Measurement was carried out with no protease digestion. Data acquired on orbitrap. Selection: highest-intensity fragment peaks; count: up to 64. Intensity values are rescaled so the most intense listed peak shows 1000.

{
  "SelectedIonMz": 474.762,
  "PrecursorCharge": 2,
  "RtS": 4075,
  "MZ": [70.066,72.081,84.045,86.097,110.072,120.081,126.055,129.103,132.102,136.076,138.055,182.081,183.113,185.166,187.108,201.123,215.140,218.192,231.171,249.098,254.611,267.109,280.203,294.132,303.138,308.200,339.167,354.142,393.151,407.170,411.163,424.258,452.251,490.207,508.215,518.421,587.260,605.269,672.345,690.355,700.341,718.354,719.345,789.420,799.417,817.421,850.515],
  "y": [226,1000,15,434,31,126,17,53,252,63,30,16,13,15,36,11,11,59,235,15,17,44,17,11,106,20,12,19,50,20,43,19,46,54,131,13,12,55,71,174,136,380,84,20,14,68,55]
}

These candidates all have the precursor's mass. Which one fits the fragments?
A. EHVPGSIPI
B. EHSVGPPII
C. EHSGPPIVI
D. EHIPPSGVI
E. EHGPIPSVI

Which one? C, EHSGPPIVI.

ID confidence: 99%
Matched peaks:
70.066 immonium P
72.081 immonium V
84.045 immonium E-H2O
86.097 immonium L/I
110.072 immonium H
132.102 y1
231.171 y2
249.098 b2-H2O
254.611 b5^2+
267.109 b2
294.132 b6-H2O^2+
303.138 b6^2+
308.200 internal PPI
339.167 internal SGPP
354.142 b3
393.151 b4-H2O
411.163 b4
490.207 b5-H2O
508.215 b5
587.260 b6-H2O
605.269 b6
690.355 a7
700.341 b7-H2O
718.354 b7
799.417 b8-H2O
817.421 b8